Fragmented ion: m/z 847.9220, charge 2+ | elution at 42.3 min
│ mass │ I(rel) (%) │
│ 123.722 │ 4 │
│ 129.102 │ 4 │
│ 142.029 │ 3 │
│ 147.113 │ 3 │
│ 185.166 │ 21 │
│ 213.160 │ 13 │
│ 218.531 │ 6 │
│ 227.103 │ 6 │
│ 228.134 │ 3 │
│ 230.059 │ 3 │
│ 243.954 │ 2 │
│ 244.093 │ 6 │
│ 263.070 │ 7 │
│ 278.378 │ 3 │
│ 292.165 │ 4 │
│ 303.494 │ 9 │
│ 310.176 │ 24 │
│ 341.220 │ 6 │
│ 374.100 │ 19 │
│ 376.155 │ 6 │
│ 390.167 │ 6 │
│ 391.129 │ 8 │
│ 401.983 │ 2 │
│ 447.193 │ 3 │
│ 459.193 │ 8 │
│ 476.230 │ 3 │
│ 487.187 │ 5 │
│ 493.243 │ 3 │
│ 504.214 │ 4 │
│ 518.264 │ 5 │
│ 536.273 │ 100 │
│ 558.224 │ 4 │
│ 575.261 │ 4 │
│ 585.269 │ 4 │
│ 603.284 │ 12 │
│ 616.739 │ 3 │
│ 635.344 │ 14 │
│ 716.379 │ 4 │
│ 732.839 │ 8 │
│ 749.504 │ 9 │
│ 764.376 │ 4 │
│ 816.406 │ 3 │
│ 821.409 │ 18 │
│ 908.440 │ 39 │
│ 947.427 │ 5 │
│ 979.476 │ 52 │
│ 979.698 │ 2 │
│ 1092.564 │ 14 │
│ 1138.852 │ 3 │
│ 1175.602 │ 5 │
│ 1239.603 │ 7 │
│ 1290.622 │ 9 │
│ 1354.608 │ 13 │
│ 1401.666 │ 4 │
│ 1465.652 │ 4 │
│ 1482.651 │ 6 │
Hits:
  IVQDM(+15.99)IASGEVPEYK 0.99
PTMs: oxidation on M5
Elemental formula: C74H119N17O26S
Calculated mass: 1693.8233 Da
Explained intensity: 78%
Backbone bonds with an ion: 12 of 14
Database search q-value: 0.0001
Protein's organism: Drosophila melanogaster
Neutral mass: 1693.829 Da
Order not shown by the fragments: I1-V2, P12-E13
Fragment annotation: 147.11 -> y1 +K, 310.18 -> y2 +Y, 536.27 -> y4 +PE, 635.34 -> y5 +V, 764.38 -> y6 +E, 821.41 -> y7 +G, 908.44 -> y8 +S, 979.48 -> y9 +A, 1092.56 -> y10 +I, 1239.60 -> y11 +M(+15.99), 1354.61 -> y12 +D, 213.16 -> b2 +IV, 341.22 -> b3 +Q, 603.28 -> b5 +DM(+15.99), 129.10 -> y1-H2O, 292.17 -> y2-H2O, 518.26 -> y4-H2O, 1175.60 -> y11-CH4SO, 1290.62 -> y12-CH4SO, 1465.65 -> y13-NH3, 732.84 -> y13-H2O++, 585.27 -> b5-H2O, 185.17 -> a2, 227.10 -> int. PE, 228.13 -> int. VQ, 244.09 -> int. QD, 263.07 -> int. DM(+15.99), 376.16 -> int. DM(+15.99)I, 390.17 -> int. PEY, 391.13 -> int. QDM(+15.99), 447.19 -> int. DM(+15.99)IA, 504.21 -> int. QDM(+15.99)I

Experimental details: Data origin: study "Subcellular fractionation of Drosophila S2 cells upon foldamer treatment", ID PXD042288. organism=Drosophila melanogaster. Sample conditions: material: cultured cells; medium: Schneider's Drosophila medium; time: 48 h. Cleavage enzyme: trypsin. How were the spectra acquired? On Q Exactive HF, using HCD.